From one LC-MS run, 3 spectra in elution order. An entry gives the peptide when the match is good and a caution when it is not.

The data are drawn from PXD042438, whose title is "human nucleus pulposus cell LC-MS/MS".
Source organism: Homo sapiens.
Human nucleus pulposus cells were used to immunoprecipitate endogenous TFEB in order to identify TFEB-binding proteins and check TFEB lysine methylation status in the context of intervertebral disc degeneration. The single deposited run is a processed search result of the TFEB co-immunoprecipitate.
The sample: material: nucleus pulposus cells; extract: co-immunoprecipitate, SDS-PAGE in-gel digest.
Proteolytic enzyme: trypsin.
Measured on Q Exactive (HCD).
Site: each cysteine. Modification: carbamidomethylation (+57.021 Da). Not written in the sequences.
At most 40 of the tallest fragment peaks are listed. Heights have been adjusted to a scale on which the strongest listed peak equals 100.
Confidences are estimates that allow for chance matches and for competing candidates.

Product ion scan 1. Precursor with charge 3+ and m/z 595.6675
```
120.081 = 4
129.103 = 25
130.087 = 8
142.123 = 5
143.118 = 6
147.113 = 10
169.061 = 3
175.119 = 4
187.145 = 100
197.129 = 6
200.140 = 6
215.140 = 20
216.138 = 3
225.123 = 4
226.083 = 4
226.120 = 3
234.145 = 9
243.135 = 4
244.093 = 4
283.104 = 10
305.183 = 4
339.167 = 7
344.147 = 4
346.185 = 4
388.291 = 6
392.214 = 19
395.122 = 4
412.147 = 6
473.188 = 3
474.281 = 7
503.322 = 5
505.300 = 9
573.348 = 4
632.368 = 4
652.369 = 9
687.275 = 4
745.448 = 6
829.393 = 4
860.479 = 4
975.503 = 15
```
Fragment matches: y1 (147.113), y5 (474.281), y6 (573.348), b2 (243.135), y1-H2O (129.103), y1-NH3 (130.087), b2-H2O (225.123), b3-H2O (339.167), a2 (215.140)
Likeliest peptide: ELNITAAKEIEVGGGRK
How sure: good, 90%

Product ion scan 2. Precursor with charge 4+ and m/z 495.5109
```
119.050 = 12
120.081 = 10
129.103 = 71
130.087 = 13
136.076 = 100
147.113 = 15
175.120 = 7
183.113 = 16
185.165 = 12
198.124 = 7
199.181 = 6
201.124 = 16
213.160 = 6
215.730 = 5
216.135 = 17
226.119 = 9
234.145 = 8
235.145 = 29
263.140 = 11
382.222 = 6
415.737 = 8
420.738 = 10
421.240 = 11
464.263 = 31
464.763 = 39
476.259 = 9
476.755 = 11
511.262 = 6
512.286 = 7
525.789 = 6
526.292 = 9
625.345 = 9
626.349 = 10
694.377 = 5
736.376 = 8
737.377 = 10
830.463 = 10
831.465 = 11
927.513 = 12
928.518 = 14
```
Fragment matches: no assignments
Likeliest peptide: unknown

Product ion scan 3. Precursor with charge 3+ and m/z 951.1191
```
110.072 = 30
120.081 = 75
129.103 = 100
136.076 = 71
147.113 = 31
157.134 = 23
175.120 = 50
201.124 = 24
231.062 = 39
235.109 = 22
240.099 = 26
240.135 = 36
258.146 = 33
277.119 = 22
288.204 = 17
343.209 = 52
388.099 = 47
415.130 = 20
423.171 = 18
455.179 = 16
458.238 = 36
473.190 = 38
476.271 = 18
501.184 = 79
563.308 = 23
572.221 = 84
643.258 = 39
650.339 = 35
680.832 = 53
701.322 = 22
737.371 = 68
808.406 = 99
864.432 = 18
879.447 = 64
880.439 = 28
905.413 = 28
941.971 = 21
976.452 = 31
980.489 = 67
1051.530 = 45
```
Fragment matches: y1 (147.113), y4 (476.271), y5 (563.308), y6 (650.339), y7 (737.371), y8 (808.406), b2 (258.146), b7 (864.432), y1-H2O (129.103), b2-H2O (240.135), int CYV (423.171), F immonium (120.081), Y immonium (136.076)
Likeliest peptide: EKLCYVALDFEQEM(+15.99)ATVASSSSLEK
How sure: good, 90%